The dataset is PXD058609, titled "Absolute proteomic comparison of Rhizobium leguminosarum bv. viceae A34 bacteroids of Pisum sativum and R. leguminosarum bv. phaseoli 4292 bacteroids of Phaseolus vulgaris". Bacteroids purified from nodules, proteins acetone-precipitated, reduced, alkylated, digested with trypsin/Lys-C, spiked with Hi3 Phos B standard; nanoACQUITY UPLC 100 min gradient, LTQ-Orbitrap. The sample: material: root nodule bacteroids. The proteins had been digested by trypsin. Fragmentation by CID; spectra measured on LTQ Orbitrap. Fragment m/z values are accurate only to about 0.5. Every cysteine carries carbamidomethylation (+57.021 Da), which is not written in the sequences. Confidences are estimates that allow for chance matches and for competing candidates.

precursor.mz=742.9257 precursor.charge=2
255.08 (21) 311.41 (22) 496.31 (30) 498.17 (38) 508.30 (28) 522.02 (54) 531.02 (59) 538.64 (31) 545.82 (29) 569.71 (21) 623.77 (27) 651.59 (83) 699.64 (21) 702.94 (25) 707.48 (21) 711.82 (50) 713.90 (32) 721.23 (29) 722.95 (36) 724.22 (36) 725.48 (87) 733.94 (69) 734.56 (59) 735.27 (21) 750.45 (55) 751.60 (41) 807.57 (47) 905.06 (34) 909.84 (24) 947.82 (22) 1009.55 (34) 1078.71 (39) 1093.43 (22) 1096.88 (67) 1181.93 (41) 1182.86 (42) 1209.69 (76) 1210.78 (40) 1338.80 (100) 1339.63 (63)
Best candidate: RGQPVLVGTTSIEK - very strong
Mods: none
Monoisotopic mass: 1483.8358 Da
Explained intensity: 43%
Measured neutral mass: 1483.837 Da
Interpreted peaks: b6 (651.59), precursor-H2O²⁺ (733.94), y7 (735.27), b7 (750.45), b8 (807.57), y9 (947.82), b10 (1009.55), b11-H2O (1078.71), b11 (1096.88), b12 (1209.69), b12 13C (1210.78), b13 (1338.80), b13 13C (1339.63)